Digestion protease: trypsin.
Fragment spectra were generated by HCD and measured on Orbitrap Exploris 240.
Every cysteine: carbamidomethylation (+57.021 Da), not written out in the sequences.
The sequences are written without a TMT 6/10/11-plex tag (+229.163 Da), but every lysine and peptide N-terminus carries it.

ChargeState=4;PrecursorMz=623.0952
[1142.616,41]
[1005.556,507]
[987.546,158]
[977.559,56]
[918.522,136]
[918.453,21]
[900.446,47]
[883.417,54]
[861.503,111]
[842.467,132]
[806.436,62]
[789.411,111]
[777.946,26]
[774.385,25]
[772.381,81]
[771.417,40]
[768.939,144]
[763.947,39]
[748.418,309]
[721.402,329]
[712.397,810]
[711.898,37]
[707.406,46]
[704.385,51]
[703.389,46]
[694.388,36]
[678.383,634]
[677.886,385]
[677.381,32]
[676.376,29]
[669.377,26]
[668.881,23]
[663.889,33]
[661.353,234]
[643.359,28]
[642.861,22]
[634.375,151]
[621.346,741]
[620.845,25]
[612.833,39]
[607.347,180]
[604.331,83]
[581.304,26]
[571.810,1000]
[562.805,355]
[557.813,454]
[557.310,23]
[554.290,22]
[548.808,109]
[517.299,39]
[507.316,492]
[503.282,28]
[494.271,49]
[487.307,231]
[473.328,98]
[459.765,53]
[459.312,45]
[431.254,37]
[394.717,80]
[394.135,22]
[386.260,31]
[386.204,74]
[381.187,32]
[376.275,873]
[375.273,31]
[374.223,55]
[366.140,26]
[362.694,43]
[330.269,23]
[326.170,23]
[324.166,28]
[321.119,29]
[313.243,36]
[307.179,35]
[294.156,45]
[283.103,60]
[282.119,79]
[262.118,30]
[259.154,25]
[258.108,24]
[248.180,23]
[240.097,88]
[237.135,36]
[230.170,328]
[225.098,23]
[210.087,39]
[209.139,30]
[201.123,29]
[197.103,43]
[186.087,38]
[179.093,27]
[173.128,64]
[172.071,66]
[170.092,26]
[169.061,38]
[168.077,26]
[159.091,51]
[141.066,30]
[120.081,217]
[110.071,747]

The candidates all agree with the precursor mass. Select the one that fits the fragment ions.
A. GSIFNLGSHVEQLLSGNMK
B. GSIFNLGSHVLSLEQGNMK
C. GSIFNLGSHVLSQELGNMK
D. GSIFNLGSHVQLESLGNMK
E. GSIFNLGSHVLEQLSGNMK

Answer: B (GSIFNLGSHVLSLEQGNMK). The b and y ions that match come to 14 for A, 18 for B, 15 for C, 14 for D and 15 for E.

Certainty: high
Fragment assignments: 110.071 [immonium H]; 120.081 [immonium F]; 172.071 [int. GN]; 173.128 [int. SI-CO]; 186.087 [int. QG]; 197.103 [int. SH-CO]; 201.123 [int. SI]; 209.139 [int. HV-CO]; 225.098 [int. SH]; 230.170 [whole tag]; 237.135 [int. HV]; 240.097 [int. EQ-H2O]; 258.108 [int. EQ]; 262.118 [int. FN]; 282.119 [int. GSH]; 324.166 [int. SHV]; 374.223 [b_2]; 376.275 [y_1]; 381.187 [int. GSHV]; 459.312 [a_3]; 487.307 [b_3]; 507.316 [y_2]; 562.805 [b_9-H2O 2+]; 571.810 [b_9 2+]; 604.331 [y_3-NH3]; 612.833 [b_10-NH3 2+]; 621.346 [b_10 2+]; 634.375 [b_4]; 661.353 [y_4-NH3]; 668.881 [b_11-H2O 2+]; 669.377 [b_11-NH3 2+]; 677.886 [b_11 2+]; 678.383 [y_4]; 712.397 [b_12-H2O 2+]; 721.402 [b_12 2+]; 748.418 [b_5]; 768.939 [b_13-H2O 2+]; 777.946 [b_13 2+]; 789.411 [y_5-NH3]; 806.436 [y_5]; 842.467 [b_14 2+]; 861.503 [b_6]; 918.453 [y_6-NH3]; 918.522 [b_7]; 977.559 [a_8]; 987.546 [b_8-H2O]; 1005.556 [b_8]; 1142.616 [b_9]